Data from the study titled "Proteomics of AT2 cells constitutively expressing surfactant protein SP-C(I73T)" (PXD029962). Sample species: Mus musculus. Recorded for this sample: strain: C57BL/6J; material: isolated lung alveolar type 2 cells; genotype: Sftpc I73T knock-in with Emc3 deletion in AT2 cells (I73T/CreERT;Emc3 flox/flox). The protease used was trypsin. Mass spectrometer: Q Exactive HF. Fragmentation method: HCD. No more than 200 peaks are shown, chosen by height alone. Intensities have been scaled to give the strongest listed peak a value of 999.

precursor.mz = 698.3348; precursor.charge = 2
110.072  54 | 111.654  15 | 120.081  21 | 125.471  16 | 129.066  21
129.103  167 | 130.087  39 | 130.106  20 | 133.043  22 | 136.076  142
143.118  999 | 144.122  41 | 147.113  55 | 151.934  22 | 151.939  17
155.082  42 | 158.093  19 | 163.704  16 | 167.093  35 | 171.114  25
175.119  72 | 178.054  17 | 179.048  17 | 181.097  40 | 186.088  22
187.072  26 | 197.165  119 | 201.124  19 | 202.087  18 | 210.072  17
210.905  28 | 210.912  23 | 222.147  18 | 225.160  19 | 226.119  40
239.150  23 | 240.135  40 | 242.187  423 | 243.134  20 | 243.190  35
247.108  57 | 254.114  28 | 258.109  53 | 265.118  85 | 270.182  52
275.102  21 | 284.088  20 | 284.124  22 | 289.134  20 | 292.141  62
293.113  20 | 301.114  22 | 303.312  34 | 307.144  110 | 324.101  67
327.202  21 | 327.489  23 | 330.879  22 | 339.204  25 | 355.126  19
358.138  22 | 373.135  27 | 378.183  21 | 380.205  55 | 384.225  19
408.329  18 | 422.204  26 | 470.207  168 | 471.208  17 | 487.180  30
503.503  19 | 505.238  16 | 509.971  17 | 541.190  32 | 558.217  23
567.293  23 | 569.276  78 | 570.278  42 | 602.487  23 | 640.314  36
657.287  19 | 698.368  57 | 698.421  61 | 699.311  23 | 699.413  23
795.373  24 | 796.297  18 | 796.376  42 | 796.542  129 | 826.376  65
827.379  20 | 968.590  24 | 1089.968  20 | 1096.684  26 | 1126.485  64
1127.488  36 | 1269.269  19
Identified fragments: y1 +K at 147.113, y2 +C[Carbamidomethyl] at 307.144, y3 +Y at 470.207, y4 +V at 569.276, y5 +A at 640.314, y7 +GE at 826.376, y10 +NAD at 1126.485, b1 +[Carbamidomethyl]-L at 171.114, b2 +V at 270.182, b3 +N at 384.225, y1-H2O at 129.103, y1-NH3 at 130.087, y2-H2O at 289.134, a1 at 143.118, a2 at 242.187, NA-CO internal at 158.093, NA internal at 186.088, AD internal at 187.072, GEA internal at 258.109, NAD internal at 301.114, YC[Carbamidomethyl] internal at 324.101, NADG internal at 358.138, ADGE internal at 373.135, Imm-C(cam) at 133.043, Imm-Y at 136.076, y1-H2O M+1 at 130.106, a1 M+1 at 144.122, a2 M+1 at 243.190, y3 M+1 at 471.208, y4 M+1 at 570.278, y7 M+1 at 827.379, y10 M+1 at 1127.488
Proposed sequence: [Carbamidomethyl]-LVNADGEAVYC[Carbamidomethyl]K (0.90)
Formula: C59H94N16O21S; Monoisotopic mass: 1394.6500 Da; From protein: Catalase (Cat, P24270); Location: 222-233; Residues the ladder does not order: A4-D5, G6-E7